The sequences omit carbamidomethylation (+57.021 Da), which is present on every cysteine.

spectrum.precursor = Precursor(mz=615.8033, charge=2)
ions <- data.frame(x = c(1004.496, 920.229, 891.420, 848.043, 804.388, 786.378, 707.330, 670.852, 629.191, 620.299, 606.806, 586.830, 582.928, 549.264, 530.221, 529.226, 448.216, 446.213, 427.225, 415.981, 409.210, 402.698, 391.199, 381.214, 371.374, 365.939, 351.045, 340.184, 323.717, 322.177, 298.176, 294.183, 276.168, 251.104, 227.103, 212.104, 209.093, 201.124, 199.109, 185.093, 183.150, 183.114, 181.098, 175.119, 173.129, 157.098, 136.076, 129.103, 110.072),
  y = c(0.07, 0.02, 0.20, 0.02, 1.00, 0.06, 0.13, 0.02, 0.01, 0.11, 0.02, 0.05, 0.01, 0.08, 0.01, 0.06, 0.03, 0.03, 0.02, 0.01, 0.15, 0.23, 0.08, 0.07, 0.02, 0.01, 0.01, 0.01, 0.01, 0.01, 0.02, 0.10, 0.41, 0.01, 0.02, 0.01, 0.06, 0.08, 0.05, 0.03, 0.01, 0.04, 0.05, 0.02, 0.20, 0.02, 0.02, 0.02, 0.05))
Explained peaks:
* 175.119 = y1
* 276.168 = y2
* 391.199 = y3
* 448.216 = y4
* 549.264 = y5
* 620.299 = y6
* 707.330 = y7
* 804.388 = y8
* 402.698 = y8(2+)
* 891.420 = y9
* 446.213 = y9(2+)
* 1004.496 = y10
* 227.103 = b2
* 340.184 = b3
* 427.225 = b4
* 786.378 = y8-18
* 209.093 = b2-18
* 322.177 = b3-18
* 409.210 = b4-18
* 199.109 = a2
* 157.098 = internal-SP-28
* 173.129 = internal-LS-28
* 183.114 = internal-LS-18
* 185.093 = internal-SP
* 201.124 = internal-LS
* 298.176 = internal-PLS
* 529.226 = internal-PSATGD
Best match: Q[Deamidated]PLSPSATGDTR (confidence 0.99)
Mods: deamidation on Q1
Mass error: +2.6 ppm
Intensity explained: 85%
Taxon: Homo sapiens
Precursor neutral mass: 1229.592 Da
Stretches of unproven order: Q1-P2

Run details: Sample origin: Homo sapiens. The proteins were cleaved with trypsin. Fragmentation by HCD.